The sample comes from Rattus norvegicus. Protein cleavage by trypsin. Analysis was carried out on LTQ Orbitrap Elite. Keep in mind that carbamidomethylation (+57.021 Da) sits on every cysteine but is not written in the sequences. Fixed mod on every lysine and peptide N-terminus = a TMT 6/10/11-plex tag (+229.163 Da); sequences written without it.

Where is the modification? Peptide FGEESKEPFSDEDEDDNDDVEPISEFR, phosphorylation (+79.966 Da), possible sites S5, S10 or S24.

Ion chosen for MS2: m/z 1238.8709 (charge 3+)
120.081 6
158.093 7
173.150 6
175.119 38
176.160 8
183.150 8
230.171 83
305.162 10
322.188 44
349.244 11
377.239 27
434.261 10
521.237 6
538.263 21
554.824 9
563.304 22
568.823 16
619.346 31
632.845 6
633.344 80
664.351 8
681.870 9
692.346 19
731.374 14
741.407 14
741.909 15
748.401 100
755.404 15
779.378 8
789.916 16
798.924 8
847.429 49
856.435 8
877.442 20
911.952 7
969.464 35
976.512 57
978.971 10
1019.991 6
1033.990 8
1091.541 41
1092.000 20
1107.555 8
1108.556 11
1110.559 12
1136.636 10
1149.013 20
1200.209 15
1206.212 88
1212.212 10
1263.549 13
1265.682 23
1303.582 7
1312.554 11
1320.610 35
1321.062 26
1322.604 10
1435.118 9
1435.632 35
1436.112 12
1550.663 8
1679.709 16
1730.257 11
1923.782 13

With the modification at S10, the peptide reads FGEESKEPFS[Phospho]DEDEDDNDDVEPISEFR. b6 2+ at 568.823, b9 2+ at 755.404 and b7 at 1265.682 can be matched with the modification on S10, but not with it on S5. S10 accounts for y6 at 748.401, y8 at 976.512 and y9 at 1091.541, which S24 cannot do.

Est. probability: 99%
Interpreted peaks: 748.401 y6, 1206.212 precursor-H3PO4 3+, 230.171 whole tag, 633.344 b7 2+, 976.512 y8, 847.429 b11-H3PO4 2+, 322.188 y2, 1091.541 y9, 175.119 y1, 1320.610 y11, 1435.632 y12, 969.464 b13-H3PO4 2+, 377.239 b1, 1321.062 b19-H3PO4 2+, 1265.682 b7, 563.304 b3, 538.263 y4, 1149.013 b16-H3PO4 2+, 877.442 y7, 692.346 b4, 568.823 b6 2+, 789.916 b10-H3PO4 2+, 1679.709 y14, 755.404 b9 2+, 731.374 y6-NH3, 1263.549 b18-H3PO4 2+, 1923.782 y16, 349.244 a1, 434.261 b2, 305.162 y2-NH3, 1136.636 b6, 681.870 b8 2+, 1435.118 b21-H3PO4 2+, 1550.663 y13, 664.351 a4, 1033.990 b14-H3PO4 2+, 779.378 b5, 158.093 y1-NH3, 1303.582 y11-NH3, 911.952 b12-H3PO4 2+, 521.237 y4-NH3, 120.081 F immonium